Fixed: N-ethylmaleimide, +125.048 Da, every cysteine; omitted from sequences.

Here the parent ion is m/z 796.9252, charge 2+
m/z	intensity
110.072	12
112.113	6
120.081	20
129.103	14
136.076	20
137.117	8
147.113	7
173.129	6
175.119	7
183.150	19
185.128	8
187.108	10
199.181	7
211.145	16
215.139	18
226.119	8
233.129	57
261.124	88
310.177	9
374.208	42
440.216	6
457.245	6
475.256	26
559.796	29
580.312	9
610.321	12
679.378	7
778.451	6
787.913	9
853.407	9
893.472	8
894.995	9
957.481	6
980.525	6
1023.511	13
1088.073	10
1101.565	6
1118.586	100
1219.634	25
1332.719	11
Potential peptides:
* [Delta:H(2)C(2)]-SFLTPQDVVNGVYK	likely
Measured neutral mass: 1591.836 Da
Fragment annotation:
immonium F 120.08
y1-H2O 129.10
immonium Y 136.08
y1 147.11
internal LT 215.14
internal PQ 226.12
a2 233.13
b2 261.12
y2 310.18
b3 374.21
internal PQDV 440.22
b4-H2O 457.25
b4 475.26
y10²⁺ 559.80
y5 580.31
y11²⁺ 610.32
y6 679.38
y7 778.45
prec-H2O²⁺ 787.91
y8 893.47
y10-NH3 1101.57
y10 1118.59
y11 1219.63
y12 1332.72

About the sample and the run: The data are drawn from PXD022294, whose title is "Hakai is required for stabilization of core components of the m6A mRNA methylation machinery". Taxonomy: Drosophila melanogaster. Sample details: strain: S2R+; material: cells; silac mix: Hakai knockdown (heavy) vs lacZ control knockdown (light), forward. enzyme=trypsin. Acquisition details: instrument Q Exactive Plus, fragmentation HCD.